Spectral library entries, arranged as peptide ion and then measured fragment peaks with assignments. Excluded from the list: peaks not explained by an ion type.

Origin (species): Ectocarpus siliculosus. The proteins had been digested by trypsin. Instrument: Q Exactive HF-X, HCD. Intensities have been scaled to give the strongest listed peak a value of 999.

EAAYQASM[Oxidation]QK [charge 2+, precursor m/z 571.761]
84.082;123 = imm(K-NH3) | 101.072;111 = imm(Q)
102.055;73 = a1 | 129.103;297 = y1-H2O
130.087;69 = y1-NH3 | 131.082;124 = int(AS-CO)
136.076;999 = imm(Y) | 147.113;123 = y1
159.077;124 = int(AS) | 173.092;349 = a2
183.077;152 = b2-H2O | 201.087;435 = b2
207.114;207 = int(AY-CO) | 235.109;71 = int(AY)
254.114;101 = b3-H2O | 272.124;228 = b3
292.130;137 = int(YQ) | 345.666;103 = y6-H2O++
417.178;75 = b4-H2O | 422.205;71 = y3
509.239;252 = y4 | 516.279;178 = y5-CH4SO
580.276;517 = y5 | 644.338;116 = y6-CH4SO
691.308;260 = y6-NH3 | 708.335;295 = y6
807.403;108 = y7-CH4SO | 871.402;194 = y7
942.438;125 = y8
How sure: very high

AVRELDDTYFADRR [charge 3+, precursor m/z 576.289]
120.081;180 = imm(F) | 136.076;357 = imm(Y)
143.118;178 = a2 | 166.114;999 = y2++
175.119;246 = y1 | 331.220;103 = y2
332.678;70 = y5++ | 464.735;491 = y7++
500.257;114 = y4-NH3 | 522.249;212 = y8++
647.328;169 = y5-NH3 | 664.342;69 = y5
684.367;230 = b6 | 700.827;106 = y11++
799.396;453 = b7 | 810.394;83 = y6-NH3
882.418;74 = b8-H2O | 900.442;149 = b8
1063.518;79 = b9 | 1396.646;221 = b12
How sure: very high

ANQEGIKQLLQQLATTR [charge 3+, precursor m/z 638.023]
169.061;154 = b2-NH3 | 175.120;287 = y1
186.087;289 = b2 | 242.151;149 = int(QL)
314.146;135 = b3 | 377.216;297 = y3
400.225;125 = y7-H2O++ | 448.252;921 = y4
483.331;150 = int(IKQL) | 561.337;745 = y5
650.392;201 = y11++ | 672.371;149 = y6-NH3
689.395;871 = y6 | 735.444;165 = y13++
799.962;202 = y14++ | 800.438;349 = y7-NH3
817.455;999 = y7 | 855.483;179 = y15-NH3++
869.452;153 = b8 | 930.543;279 = y8
982.534;222 = b9 | 1043.628;149 = y9
1171.677;183 = y10
How sure: very high

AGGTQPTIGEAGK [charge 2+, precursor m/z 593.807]
84.081;182 = imm(K-NH3) | 86.097;168 = imm(L/I)
101.072;161 = a2 | 129.066;123 = b2
129.102;624 = y1-H2O | 147.113;230 = y1
186.088;166 = b3 | 269.125;277 = b4-H2O
275.173;135 = y3 | 287.135;200 = b4
397.182;192 = b5-H2O | 461.240;229 = y5
549.289;113 = y12-H2O++ | 584.809;377 = p-H2O++
772.419;999 = y8 | 883.450;139 = y9-NH3
How sure: very high

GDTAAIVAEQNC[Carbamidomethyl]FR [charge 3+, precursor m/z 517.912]
120.081;999 = imm(F) | 157.134;749 = int(AI-CO)
173.092;518 = int(TA) | 175.119;711 = y1
185.129;421 = int(AI) | 201.087;418 = int(AE)
244.130;353 = int(TAA) | 256.093;321 = b3-H2O
274.102;252 = b3 | 322.188;346 = y2
327.129;264 = b4-H2O | 398.167;296 = b5-H2O
416.177;336 = b5 | 482.219;378 = y3
511.250;325 = b6-H2O | 596.261;991 = y4
707.293;371 = y5-NH3 | 724.319;744 = y5
853.362;557 = y6 | 924.399;737 = y7
1023.467;330 = y8
How sure: very high

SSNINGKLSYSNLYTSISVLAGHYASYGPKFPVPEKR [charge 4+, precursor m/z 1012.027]
289.113;170 = b3 | 303.214;348 = y2
402.199;160 = b4 | 529.308;175 = y4
624.308;146 = b12-H2O++ | 633.312;174 = b12++
689.850;311 = b13++ | 725.431;356 = y6
771.386;135 = b14++ | 814.445;174 = b8
835.437;134 = y23+++ | 856.421;177 = b16-H2O++
872.505;137 = y7 | 888.457;208 = y15++
901.460;121 = b9 | 916.975;643 = y16++
952.498;655 = y17++ | 1009.032;808 = y18++
1058.572;366 = y19++ | 1064.533;153 = b10
1102.086;999 = y20++ | 1158.650;224 = y21++
1202.146;384 = y22++ | 1252.673;542 = y23++
1265.603;186 = b12 | 1334.211;224 = y24++
1378.696;197 = b13 | 1379.704;269 = b13 isotope
How sure: very high